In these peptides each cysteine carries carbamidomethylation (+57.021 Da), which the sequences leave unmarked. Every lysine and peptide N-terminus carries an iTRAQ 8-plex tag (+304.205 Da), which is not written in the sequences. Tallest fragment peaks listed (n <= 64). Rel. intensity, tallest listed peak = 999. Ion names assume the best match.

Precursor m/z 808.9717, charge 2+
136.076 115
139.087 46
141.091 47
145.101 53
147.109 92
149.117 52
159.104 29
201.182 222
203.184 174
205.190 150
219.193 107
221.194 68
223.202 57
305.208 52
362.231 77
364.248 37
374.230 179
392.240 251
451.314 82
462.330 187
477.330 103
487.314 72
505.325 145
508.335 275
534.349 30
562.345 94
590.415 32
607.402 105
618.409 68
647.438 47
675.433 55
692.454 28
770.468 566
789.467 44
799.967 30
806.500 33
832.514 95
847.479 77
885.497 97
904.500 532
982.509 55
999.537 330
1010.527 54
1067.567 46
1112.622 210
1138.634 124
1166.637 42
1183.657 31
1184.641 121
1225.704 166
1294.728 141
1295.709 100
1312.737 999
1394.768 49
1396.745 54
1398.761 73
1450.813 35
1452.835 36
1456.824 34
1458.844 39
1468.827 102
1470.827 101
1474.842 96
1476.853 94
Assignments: nothing assigned
Candidate sequences: unknown

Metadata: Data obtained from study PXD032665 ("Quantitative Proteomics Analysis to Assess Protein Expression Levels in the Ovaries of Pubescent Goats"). Organism(s): Capra hircus. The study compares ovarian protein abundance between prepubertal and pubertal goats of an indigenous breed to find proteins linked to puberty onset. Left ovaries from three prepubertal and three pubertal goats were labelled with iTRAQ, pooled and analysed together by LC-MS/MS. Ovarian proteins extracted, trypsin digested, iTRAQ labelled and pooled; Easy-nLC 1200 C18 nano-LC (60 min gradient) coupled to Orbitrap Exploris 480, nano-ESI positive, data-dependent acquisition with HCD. Digested with trypsin.